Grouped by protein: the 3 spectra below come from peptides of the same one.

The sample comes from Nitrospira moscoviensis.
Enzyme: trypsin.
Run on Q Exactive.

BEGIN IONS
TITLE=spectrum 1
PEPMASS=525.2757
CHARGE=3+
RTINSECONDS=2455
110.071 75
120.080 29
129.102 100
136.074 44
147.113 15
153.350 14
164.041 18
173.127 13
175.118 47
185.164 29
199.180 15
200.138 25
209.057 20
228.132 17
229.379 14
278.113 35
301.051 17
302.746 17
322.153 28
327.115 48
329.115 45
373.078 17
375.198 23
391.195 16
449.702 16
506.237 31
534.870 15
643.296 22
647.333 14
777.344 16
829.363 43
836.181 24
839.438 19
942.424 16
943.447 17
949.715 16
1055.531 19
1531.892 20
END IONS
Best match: KYNLLIGEHMAER
Reliability: 0.99
Fragment annotation: 110.071 = immonium H | 136.074 = immonium Y | 175.118 = y_1 | 322.153 = y_5++ | 375.198 = y_3 | 391.195 = int YNL | 506.237 = y_4 | 643.296 = y_5 | 829.363 = y_7 | 1055.531 = y_9

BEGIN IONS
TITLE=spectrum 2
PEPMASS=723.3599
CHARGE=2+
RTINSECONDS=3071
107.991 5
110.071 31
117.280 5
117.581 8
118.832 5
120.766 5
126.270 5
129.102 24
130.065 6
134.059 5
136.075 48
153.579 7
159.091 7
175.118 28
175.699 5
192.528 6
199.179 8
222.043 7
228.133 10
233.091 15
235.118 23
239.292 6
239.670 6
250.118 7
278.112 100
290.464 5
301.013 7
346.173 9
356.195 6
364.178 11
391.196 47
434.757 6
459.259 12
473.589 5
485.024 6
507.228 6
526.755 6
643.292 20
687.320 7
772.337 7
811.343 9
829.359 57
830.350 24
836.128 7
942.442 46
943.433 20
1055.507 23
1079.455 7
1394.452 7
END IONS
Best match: YNLLIGEHMAER
Reliability: 0.99
Fragment annotation: 110.071 = immonium H | 136.075 = immonium Y | 175.118 = y_1 | 228.133 = int NL | 250.118 = a_2 | 278.112 = b_2 | 391.196 = b_3 | 643.292 = y_5 | 772.337 = y_6 | 811.343 = y_7-H2O | 829.359 = y_7 | 942.442 = y_8

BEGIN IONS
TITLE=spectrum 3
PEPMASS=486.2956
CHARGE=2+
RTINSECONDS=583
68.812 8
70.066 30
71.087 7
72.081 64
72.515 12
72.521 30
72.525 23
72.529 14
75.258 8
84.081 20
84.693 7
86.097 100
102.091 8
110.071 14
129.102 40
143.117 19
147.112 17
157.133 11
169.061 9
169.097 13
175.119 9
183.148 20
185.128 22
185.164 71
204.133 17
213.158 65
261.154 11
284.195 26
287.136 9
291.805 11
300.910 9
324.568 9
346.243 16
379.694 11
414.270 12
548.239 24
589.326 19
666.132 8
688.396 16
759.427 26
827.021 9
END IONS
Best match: VLAVGADAKK
Reliability: 0.99
Fragment annotation: 72.081 = immonium V | 84.081 = immonium K-NH3 | 86.097 = immonium L/I | 129.102 = y_1-H2O | 147.112 = y_1 | 157.133 = int LA-CO | 185.128 = int LA | 185.164 = a_2 | 213.158 = b_2 | 284.195 = b_3 | 346.243 = y_3 | 589.326 = y_6 | 688.396 = y_7 | 759.427 = y_8

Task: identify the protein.
Cell shape-determining protein MreB (mreB, A0A0K2G8L5).

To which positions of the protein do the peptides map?
VLAVGADAKK (50-59), KYNLLIGEHMAER (202-214), YNLLIGEHMAER (203-214).

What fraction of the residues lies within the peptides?
23 of the 349 residues, or 7%.